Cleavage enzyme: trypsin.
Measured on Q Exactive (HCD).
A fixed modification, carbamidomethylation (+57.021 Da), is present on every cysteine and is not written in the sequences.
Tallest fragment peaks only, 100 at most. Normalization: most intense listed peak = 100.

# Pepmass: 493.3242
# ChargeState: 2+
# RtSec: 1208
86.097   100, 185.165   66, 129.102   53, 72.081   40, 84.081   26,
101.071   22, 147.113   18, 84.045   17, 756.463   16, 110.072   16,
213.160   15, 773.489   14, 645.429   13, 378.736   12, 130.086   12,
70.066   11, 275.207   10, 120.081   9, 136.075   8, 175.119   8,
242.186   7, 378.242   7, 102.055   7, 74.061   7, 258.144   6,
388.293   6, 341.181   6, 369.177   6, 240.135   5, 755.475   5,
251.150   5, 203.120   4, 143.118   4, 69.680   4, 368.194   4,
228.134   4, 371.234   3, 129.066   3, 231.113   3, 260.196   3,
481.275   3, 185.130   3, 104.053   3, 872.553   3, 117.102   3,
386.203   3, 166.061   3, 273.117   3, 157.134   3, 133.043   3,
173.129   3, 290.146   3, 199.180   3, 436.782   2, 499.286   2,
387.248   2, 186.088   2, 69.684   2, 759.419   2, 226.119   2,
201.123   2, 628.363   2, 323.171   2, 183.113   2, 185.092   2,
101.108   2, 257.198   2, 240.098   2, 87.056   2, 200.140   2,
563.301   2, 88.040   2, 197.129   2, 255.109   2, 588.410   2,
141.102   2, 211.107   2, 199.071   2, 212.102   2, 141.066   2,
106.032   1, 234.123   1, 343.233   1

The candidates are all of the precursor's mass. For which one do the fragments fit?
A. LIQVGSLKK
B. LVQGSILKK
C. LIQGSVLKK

Best fit: B
Number of matched b and y ions: 5 for A, 10 for B and 6 for C.

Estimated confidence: 0.99
Ions assigned:
ion	m/z
imm L/I	86.097
a2	185.165
y1-H2O	129.102
imm V	72.081
imm K-NH3	84.081
imm Q	101.071
y1	147.113
imm Q-NH3	84.045
y7-NH3	756.463
b2	213.160
y7	773.489
y6	645.429
y7-NH3^2	378.736
y1-NH3	130.086
y2	275.207
int LK	242.186
y7-H2O^2	378.242
int GSI	258.144
y3	388.293
int GSI-H2O	240.135
y7-H2O	755.475
int VQ	228.134
y8	872.553
int QGSI	386.203
int QGS	273.117
int SI-CO	173.129
y8^2	436.782
y7^2	387.248
int QG	186.088
int SI	201.123
int SI-H2O	183.113
imm K	101.108
y2-H2O	257.198
int VQ-CO	200.140
int QGS-H2O	255.109
y5	588.410